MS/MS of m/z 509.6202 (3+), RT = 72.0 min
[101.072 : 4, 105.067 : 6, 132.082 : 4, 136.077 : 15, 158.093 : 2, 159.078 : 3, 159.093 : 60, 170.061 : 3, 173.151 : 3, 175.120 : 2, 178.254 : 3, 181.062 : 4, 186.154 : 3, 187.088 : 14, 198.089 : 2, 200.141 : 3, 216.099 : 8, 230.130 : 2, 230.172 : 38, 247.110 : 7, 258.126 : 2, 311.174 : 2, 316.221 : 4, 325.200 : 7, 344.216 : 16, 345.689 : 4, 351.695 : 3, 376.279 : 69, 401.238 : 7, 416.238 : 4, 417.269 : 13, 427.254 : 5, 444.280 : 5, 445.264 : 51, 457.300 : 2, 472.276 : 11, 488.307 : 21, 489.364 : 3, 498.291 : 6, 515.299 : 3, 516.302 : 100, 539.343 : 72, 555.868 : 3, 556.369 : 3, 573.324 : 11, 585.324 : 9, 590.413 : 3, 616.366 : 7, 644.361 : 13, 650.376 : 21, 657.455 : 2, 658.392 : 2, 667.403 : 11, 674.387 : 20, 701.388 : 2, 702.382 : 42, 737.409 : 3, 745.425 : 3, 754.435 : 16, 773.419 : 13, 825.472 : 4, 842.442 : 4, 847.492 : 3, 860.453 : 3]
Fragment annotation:
ion	m/z
Q immonium	101.072
Y immonium	136.077
int(AS)	159.078
W immonium	159.093
int(SQ-H2O)	198.089
int(SQ)	216.099
int(AW-CO)	230.130
tag ion	230.172
int(AW)	258.126
a(1)	316.221
b(1)	344.216
y(1)	376.279
a(2)	417.269
b(2)-H2O	427.254
b(2)	445.264
a(3)	488.307
b(3)-H2O	498.291
b(3)	516.302
y(2)	539.343
y(3)-NH3	650.376
y(3)	667.403
a(4)	674.387
b(4)	702.382
y(4)-NH3	737.409
a(5)	745.425
y(4)	754.435
b(5)	773.419
y(5)	825.472
b(6)-H2O	842.442
b(6)	860.453
What it could be:
1. [+229.1629]-NTAWASQYK[+229.1629], very high
PTMs: a TMT 6/10/11-plex tag on the N-terminus and a TMT 6/10/11-plex tag on K9 | Precursor error: +6.1 ppm | Share of listed intensity explained: 80% | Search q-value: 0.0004 | Residues whose order the peaks leave open: none

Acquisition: The biological source of the sample is Desulfitobacterium hafniense DCB-2. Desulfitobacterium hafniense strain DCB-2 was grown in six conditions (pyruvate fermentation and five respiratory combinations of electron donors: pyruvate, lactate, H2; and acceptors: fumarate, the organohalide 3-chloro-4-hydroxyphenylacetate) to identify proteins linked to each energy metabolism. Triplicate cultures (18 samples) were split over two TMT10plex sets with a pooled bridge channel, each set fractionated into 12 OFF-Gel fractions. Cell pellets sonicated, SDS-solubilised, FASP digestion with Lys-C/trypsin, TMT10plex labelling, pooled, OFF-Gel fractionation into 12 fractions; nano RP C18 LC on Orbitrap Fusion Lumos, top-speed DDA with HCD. The enzyme used for digestion was trypsin. Mass spectrometer: Orbitrap Fusion Lumos. Fragmentation method: HCD.